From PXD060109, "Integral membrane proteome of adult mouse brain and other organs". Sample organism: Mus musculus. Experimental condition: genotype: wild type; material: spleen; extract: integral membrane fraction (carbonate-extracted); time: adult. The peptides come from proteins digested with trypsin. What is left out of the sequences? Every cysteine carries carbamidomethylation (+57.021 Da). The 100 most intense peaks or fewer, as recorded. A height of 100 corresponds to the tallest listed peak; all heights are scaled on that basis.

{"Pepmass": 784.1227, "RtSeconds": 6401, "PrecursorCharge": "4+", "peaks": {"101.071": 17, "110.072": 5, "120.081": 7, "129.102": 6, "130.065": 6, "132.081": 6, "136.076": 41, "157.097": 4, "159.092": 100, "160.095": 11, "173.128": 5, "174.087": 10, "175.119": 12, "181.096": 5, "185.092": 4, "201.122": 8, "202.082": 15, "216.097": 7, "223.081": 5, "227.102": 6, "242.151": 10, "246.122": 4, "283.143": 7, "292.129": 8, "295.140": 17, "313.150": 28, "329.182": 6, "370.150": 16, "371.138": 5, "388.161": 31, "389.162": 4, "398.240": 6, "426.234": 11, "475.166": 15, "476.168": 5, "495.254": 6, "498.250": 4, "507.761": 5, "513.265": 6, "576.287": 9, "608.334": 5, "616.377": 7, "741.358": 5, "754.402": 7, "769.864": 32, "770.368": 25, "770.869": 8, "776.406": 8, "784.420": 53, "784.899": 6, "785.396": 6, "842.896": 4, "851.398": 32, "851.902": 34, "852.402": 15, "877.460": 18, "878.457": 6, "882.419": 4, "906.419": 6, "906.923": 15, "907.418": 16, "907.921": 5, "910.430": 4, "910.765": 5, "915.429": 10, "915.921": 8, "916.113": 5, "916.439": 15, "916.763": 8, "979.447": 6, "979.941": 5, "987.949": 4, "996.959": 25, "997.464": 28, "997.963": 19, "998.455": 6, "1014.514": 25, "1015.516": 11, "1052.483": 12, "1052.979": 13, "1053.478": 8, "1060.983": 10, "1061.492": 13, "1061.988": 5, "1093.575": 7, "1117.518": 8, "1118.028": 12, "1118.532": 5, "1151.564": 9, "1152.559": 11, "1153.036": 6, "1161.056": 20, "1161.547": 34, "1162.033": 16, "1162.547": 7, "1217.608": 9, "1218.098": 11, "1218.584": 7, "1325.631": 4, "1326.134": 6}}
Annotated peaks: W immonium (159.09), Y immonium (136.08), y15^2+i (851.90), y14^2 (769.86), y15^2 (851.40), b3 (388.16), int PSQ (313.15), y17^2+i (997.46), y9 (1014.51), y14^2+i (770.37), y17^2 (996.96), y20^2 (1161.06), y17^2+2i (997.96), y8 (877.46), Q immonium (101.07), int PSQ-H2O (295.14), b3-H2O (370.15), y16-NH3^2+i (907.42), y15^2+2i (852.40), y16-NH3^2 (906.92), b2 (202.08), y18^2+i (1061.49), y18-NH3^2+i (1052.98), y1 (175.12), y19^2+i (1118.03), y18-NH3^2 (1052.48), y10+i (1152.56), y9+i (1015.52), W immonium+i (160.10), int PSQI (426.23), int QI (242.15), y16^2 (915.43), y18^2 (1060.98), a2 (174.09), y21^2 (1217.61), y10 (1151.56), y10^2 (576.29), y18-NH3^2+2i (1053.48), int QY (292.13), y14^2+2i (770.87), y7 (776.41), int IS (201.12), y19^2 (1117.52), int SQ (216.10), y6 (616.38), y16-H2O^2 (906.42), int SQI (329.18), y8+i (878.46), int PSQIS (513.27), int IS-CO (173.13), y19^2+2i (1118.53), H immonium (110.07), b3-NH3 (371.14), y24^3 (916.11), y18^2+2i (1061.99), y16-NH3^2+2i (907.92), y13^2 (741.36), y9^2 (507.76), int PS (185.09), y17-H2O^2 (987.95), int PS-CO (157.10), b3+i (389.16), b8-H2O (882.42)
Suggested sequence: NSWPSQISLQYQYGGSWHHTCGGTLIR - near certain
Mods: only the fixed ones
Chemical formula: C139H201N41O41S
Mass error: -0.2 ppm
Protein: Chymotrypsin-like elastase family member 1 (Cela1, Q91X79)
Protein's organism: Mus musculus
Observed mass: 3132.462 Da